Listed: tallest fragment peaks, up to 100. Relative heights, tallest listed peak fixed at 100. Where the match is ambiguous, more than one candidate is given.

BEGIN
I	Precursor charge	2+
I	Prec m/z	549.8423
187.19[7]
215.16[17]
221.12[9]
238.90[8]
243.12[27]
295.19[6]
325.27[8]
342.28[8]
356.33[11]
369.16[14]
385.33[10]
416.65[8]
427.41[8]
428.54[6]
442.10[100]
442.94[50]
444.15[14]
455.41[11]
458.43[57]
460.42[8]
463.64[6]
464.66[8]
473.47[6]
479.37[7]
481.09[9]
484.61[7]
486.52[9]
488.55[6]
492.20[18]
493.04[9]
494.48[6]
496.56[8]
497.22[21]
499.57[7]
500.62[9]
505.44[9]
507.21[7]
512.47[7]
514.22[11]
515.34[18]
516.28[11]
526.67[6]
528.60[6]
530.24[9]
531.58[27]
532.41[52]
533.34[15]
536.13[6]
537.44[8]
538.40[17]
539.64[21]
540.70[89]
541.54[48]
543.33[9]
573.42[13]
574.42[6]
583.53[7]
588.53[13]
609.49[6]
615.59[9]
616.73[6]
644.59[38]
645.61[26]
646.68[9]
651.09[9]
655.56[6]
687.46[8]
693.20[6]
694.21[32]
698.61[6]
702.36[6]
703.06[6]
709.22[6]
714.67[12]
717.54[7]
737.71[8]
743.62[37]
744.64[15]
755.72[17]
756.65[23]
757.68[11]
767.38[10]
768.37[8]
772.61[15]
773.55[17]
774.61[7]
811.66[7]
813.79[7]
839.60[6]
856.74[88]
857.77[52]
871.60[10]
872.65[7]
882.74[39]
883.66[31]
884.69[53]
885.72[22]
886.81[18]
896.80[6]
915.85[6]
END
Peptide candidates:
- IEIVAEAILK (99%)
Modified residues: none
Chemical formula: C51H91N11O15
Precursor mass error: +0.4 ppm
Share of listed intensity explained: 25%
Cleavages seen: 5 of 9
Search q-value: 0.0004
Peak annotations: a2 = 215.16, b2 = 243.12, b3 = 356.33, b4 = 455.41, precursor-18^2+ = 540.70, y5 = 573.42, y5 isotope = 574.42, y6 = 644.59, b6 = 655.56, y7 = 743.62, y7 isotope = 744.64, y8 = 856.74, y8 isotope = 857.77

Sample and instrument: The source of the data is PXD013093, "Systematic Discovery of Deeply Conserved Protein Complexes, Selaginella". The material is from Selaginella moellendorffii. Experimental condition: run type: fraction series; material: green tissue; extract: native protein extract, size exclusion chromatography; fraction: SEC fraction 05. Proteolytic enzyme: trypsin. Spectra from Orbitrap Fusion Lumos. Fragment tolerance: 0.5 m/z.